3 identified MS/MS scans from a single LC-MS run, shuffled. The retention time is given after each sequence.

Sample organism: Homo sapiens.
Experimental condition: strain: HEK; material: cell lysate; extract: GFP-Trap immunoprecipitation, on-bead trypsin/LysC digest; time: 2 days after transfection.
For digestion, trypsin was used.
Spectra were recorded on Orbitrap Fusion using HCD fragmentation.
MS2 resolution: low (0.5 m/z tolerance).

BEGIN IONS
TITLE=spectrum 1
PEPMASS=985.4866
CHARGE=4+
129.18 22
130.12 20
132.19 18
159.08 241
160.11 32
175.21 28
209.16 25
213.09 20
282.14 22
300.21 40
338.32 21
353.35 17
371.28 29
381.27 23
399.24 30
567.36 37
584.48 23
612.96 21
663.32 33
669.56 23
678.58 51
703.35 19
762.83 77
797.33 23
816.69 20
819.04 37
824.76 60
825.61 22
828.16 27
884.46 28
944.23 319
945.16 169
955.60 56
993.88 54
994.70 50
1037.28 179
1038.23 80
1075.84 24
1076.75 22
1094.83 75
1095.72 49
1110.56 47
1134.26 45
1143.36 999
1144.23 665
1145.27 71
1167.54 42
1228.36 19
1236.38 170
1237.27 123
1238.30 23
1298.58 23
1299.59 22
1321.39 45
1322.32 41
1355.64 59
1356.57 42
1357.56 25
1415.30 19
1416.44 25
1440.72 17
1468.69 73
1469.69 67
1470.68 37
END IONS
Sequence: AHETWGDSILGMGLWPDSVPSALFATEDSHLSTVRR
Chance of being right: 99%
Fragment ions:
y21++ 1143.36
y17++ or y26+++ 944.23
immonium W 159.08
y19++ 1037.28
y22++ 1236.38
y20++ 1094.83
b14 1468.69
b14 M+1 1469.69
b13 1355.64
y8 955.60
b10 1110.56
y24++ 1321.39
b11 1167.54
b13 M+1 1356.57
b7++ 399.24
y1 175.21
b8 884.46
b2 209.16
b7 797.33
b12 1298.58
b11++ 584.48
b12 M+1 1299.59
b3 338.32
Eluted at 99.8 min

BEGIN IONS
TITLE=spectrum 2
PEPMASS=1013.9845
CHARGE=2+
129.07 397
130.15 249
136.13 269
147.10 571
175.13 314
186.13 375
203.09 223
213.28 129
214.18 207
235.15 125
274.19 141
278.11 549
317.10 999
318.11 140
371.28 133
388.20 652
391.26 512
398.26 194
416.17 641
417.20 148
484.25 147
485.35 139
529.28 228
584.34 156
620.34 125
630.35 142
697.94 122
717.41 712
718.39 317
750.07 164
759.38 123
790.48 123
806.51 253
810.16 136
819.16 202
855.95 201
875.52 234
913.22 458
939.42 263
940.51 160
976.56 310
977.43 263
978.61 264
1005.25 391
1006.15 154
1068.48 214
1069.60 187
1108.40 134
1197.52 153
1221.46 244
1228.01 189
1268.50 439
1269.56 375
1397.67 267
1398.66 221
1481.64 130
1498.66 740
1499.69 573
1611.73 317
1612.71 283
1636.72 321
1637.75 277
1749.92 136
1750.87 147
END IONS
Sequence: AMNVLTEAEERYNDLMK
Chance of being right: 99%
Fragment ions:
b3 317.10
y12 1498.66
a4 388.20
b4 416.17
y12 M+1 1499.69
y1 147.10
y2 278.11
y3 391.26
y15++ 913.22
y10 1268.50
y1-H2O 129.07
parent-H2O++ 1005.25
y10 M+1 1269.56
b14 1636.72
y13 1611.73
a2 175.13
y13 M+1 1612.71
b14 M+1 1637.75
immonium Y 136.13
y11 1397.67
y16++ 978.61
y7 939.42
y13++ 806.51
b15++ 875.52
b5 529.28
b2 203.09
y11 M+1 1398.66
y8 1068.48
y14++ 855.95
b4-H2O 398.26
y12++ 750.07
y7 M+1 940.51
y9 1197.52
b4 M+1 417.20
b15 M+1 1750.87
b6 630.35
b15 1749.92
y12-NH3 1481.64
y5 620.34
b7 759.38
Eluted at 74.8 min

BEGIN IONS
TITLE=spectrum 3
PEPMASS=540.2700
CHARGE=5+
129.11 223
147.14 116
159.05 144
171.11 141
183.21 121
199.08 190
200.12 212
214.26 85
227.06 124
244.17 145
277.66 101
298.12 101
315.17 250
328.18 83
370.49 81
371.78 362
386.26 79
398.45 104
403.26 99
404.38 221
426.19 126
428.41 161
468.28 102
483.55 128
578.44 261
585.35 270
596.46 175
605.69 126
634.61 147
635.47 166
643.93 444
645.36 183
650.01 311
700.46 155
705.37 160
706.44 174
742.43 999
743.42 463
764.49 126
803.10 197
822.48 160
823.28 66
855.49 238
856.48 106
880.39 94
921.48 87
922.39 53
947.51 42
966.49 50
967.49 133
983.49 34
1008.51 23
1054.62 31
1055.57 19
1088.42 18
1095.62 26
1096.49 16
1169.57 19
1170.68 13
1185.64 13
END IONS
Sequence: TPEEMKHSQSMIEDAQLPLEQKK
Chance of being right: 99%
Fragment ions:
y6 742.43
y6 M+1 743.42
b11++ 643.93
y6++ 371.78
y11++ 650.01
y10++ 585.35
b10++ 578.44
y7 855.49
y1-H2O 129.11
b2 199.08
y5 645.36
y12++ 706.44
y7++ 428.41
b14++ 822.48
b12++ 700.46
a2 171.11
y1 147.14
y7 M+1 856.48
y3 403.26
b3 328.18
y3-NH3 386.26
y8-NH3 966.49
y8 983.49
y9 1054.62
y10 1169.57
y9 M+1 1055.57
y10 M+1 1170.68
Eluted at 36.4 min